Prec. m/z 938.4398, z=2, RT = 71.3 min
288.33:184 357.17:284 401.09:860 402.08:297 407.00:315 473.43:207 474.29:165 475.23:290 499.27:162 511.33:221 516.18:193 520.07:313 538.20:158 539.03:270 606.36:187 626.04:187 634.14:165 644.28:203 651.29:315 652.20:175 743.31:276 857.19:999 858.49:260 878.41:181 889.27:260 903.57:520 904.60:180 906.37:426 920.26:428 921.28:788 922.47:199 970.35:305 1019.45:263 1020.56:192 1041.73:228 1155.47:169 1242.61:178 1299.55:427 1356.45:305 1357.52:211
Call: DLYGAGGSNAIC(cam)ADVQHK
Assignment confidence: firm, 99%
Monoisotopic mass: 1874.8581 Da | Share of listed intensity explained: 44% | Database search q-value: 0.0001 | Protein: HTH-type transcriptional regulator RpiR (rpiR, P0ACS7) | Residues: 145-162 | Precursor neutral mass: 1874.865 Da | Order not fixed by the main ion series: D1-Y3, G4-A5, N9-A10, C12-A13, V15-K18
Ion assignments: {"y4+": 511.33, "b5+": 520.07, "a7+": 606.36, "y5+": 626.04, "b7+": 634.14, "y15++": 743.31, "y7+": 857.19, "a10+": 878.41, "b10-NH3+": 889.27, "b10+": 906.37, "y8+": 970.35, "b11+": 1019.45, "b11+ 13C": 1020.56, "y10+": 1155.47, "y11+": 1242.61, "y12+": 1299.55, "y13+": 1356.45, "y13+ 13C": 1357.52}

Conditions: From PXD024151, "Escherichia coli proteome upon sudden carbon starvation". The sample under study is from Escherichia coli. Sample conditions: material: cells. Protease used: trypsin. Fragment spectra were generated by CID and measured on LTQ Orbitrap Elite. Low-resolution MS/MS; allow 0.5 m/z on fragment masses.